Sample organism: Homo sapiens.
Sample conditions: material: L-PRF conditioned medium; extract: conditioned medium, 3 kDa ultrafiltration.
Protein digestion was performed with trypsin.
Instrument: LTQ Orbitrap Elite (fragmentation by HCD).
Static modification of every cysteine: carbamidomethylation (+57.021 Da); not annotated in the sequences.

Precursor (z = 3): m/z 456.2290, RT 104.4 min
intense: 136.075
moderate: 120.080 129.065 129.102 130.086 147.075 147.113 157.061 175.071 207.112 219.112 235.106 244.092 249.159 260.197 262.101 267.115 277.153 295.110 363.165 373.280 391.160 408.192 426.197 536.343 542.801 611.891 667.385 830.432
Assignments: imm. F 120.080; y1-H2O 129.102; y1-NH3 130.086; imm. Y 136.075; a2 147.075; y1 147.113; b2-H2O 157.061; b2 175.071; internal-SF-CO 207.112; internal-SF 235.106; b3-H2O 244.092; internal-YL-CO 249.159; y2 260.197; b3 262.101; internal-YM-CO 267.115; internal-YL 277.153; internal-YM 295.110; internal-SFQ 363.165; y3 373.280; b4-H2O 391.160; internal-MYL 408.192; y4 536.343; y5 667.385
Suggested sequence: SSSFQYMYLLK
Estimated confidence: 0.99
Elemental formula: C64H95N13O18S | Precursor error: +0.9 ppm | Matched intensity: 90% | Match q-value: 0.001 | Protein match: Fibrinogen beta chain (FGB, P02675) | Location: 142-152 | Protein's organism: Homo sapiens | Observed mass: 1365.665 Da | Peptide ends: one end was not made by the enzyme